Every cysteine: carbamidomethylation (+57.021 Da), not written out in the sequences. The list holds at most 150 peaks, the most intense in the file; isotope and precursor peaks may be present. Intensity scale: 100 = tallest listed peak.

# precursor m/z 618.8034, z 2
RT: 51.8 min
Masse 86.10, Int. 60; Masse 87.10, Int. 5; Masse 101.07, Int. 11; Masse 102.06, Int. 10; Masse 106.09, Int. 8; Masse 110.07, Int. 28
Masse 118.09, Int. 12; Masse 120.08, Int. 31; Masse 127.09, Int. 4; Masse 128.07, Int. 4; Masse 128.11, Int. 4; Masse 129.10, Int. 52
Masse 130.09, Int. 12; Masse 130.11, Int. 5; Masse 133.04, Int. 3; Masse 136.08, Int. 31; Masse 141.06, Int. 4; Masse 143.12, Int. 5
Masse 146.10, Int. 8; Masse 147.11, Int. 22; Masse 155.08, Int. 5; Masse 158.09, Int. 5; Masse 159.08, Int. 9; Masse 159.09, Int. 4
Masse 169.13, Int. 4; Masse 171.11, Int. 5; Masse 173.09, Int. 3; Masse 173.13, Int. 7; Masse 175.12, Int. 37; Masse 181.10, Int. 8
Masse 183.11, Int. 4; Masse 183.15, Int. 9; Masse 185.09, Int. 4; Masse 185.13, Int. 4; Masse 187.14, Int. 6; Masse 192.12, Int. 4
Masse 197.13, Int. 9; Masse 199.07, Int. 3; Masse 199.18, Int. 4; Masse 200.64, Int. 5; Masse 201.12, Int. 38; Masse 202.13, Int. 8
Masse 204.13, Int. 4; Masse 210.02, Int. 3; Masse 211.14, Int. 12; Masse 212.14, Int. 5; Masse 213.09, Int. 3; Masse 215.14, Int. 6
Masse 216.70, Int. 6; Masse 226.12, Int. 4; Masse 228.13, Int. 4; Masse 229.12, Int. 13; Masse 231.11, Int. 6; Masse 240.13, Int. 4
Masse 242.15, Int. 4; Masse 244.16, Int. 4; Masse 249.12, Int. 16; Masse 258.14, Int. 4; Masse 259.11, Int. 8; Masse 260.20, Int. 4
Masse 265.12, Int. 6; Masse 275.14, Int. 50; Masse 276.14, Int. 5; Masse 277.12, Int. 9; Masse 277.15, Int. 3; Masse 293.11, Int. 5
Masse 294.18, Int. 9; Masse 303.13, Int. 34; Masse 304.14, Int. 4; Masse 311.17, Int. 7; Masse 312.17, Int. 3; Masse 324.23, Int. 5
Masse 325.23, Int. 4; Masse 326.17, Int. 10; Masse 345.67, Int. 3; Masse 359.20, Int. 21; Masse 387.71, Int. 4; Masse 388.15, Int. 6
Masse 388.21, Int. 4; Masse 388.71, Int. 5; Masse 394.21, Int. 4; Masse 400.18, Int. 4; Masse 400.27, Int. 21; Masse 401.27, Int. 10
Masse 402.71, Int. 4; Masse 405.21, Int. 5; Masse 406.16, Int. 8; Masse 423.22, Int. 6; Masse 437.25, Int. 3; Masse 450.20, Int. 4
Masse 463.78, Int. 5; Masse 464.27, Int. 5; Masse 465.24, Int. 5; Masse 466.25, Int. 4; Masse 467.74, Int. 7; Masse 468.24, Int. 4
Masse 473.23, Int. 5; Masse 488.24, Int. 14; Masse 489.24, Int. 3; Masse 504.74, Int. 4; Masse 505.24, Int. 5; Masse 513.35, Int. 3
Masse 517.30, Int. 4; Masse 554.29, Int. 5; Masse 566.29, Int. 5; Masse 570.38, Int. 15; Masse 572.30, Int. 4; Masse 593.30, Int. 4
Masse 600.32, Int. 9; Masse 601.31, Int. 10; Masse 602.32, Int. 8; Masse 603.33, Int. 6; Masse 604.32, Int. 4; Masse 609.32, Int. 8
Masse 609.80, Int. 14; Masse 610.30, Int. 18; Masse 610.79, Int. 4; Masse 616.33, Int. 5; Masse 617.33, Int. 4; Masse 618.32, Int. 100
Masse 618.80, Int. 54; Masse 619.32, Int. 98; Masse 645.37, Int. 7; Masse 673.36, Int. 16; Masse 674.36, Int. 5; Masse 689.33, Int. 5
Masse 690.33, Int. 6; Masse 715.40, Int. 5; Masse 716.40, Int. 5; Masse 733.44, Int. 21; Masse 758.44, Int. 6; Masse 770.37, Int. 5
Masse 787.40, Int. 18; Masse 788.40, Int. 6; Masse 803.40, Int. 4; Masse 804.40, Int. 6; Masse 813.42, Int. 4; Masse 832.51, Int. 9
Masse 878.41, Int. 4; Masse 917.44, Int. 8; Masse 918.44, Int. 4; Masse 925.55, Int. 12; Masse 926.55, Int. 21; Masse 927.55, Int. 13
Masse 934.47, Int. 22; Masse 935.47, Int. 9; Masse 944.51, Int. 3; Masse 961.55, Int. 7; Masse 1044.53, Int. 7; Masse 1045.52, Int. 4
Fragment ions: 102.06: imm. E | 120.08: imm. F | 128.07: a(1) | 158.09: y(1)-NH3 | 175.12: y(1) | 275.14: a(2) | 276.14: a(2) M+1 | 303.13: b(2) | 304.14: b(2) M+1 | 359.20: y(3) | 394.21: y(7)++ | 450.20: b(3) | 467.74: y(8)++ | 468.24: y(8)++ M+1 | 488.24: y(4) | 609.80: parent-H2O++ | 610.30: parent-H2O++ M+1 | 618.80: parent++ | 673.36: y(6) | 770.37: y(7)-NH3 | 787.40: y(7) | 788.40: y(7) M+1 | 878.41: b(7) | 934.47: y(8) | 935.47: y(8) M+1
Proposed peptide: (+26.02)-EFFNGKEPSR
Confidence in the match: low
Lower-ranked matches: none

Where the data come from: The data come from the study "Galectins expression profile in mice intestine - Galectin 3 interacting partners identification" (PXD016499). Species sampled: Mus musculus. Protein cleavage by trypsin. Acquired with HCD fragmentation.